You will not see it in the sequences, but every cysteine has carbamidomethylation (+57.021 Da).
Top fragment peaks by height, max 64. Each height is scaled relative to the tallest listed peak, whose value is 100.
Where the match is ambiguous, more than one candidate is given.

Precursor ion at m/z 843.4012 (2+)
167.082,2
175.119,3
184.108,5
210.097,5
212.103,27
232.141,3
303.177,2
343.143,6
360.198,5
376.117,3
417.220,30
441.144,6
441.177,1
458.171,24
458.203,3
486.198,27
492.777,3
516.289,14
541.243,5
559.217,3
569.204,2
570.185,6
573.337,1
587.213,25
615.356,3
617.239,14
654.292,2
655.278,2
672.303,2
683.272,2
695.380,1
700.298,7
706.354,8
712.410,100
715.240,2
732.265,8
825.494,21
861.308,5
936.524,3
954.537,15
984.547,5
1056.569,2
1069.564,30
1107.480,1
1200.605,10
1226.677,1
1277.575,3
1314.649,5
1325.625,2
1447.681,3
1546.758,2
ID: (pyro)-QYPNMDELPVVGGAGR 99%
Modifications: cyclisation to pyroglutamate on the N-terminus | Calculated mass: 1684.7879 Da | Bond coverage: 14 of 15 | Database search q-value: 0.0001 | Organism: Synechocystis sp. | Order not shown by the fragments: Q1-Y2
Explained peaks: 712.410 [y8] | 1069.564 [y11] | 417.220 [y5] | 486.198 [b4] | 212.103 [PN internal] | 587.213 [PNMDE internal] | 458.171 [PNMD internal] | 825.494 [y9] | 954.537 [y10] | 516.289 [y6] | 617.239 [b5] | 1200.605 [y12] | 706.354 [y14^2] | 732.265 [b6] | 700.298 [PNMDEL internal] | 343.143 [PNM internal] | 1314.649 [y13] | 184.108 [PN-CO internal] | 861.308 [b7] | 360.198 [y4] | 232.141 [y2] | 615.356 [y7] | 936.524 [y10-H2O] | 458.203 [a4] | 175.119 [y1] | 376.117 [MDE internal] | 303.177 [y3] | 715.240 [b6-NH3] | 695.380 [y8-NH3]

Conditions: Organism of origin: Synechocystis sp. PCC 6803 substr. GT-I. Enzyme used for proteolysis: trypsin. The measurements used Q Exactive HF as the mass spectrometer and HCD for fragmentation.